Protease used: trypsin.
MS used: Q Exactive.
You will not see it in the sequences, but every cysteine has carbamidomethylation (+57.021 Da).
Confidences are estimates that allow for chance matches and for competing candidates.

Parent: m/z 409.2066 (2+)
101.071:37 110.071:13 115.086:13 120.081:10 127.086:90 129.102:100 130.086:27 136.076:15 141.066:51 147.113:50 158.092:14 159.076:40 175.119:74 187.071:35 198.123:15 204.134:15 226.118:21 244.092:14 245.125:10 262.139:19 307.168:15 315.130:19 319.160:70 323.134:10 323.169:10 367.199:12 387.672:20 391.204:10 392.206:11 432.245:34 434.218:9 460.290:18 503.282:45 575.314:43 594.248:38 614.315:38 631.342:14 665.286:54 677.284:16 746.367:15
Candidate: ADQAIGDK (confidence 99%)
PTMs: none; Formula: C33H56N10O14; Calculated mass: 816.3977 Da; Backbone bonds with an ion: 7 of 7; Order not fixed by the main ion series: none
Annotation: Imm-Q = 101.071, y1-H2O = 129.102, y1-NH3 = 130.086, y1 = 147.113, a2 = 159.076, b2 = 187.071, y2 = 262.139, y6-H2O(2+) = 307.168, b3 = 315.130, y3 = 319.160, y4 = 432.245, y5 = 503.282, y6-NH3 = 614.315, y6 = 631.342, y7 = 746.367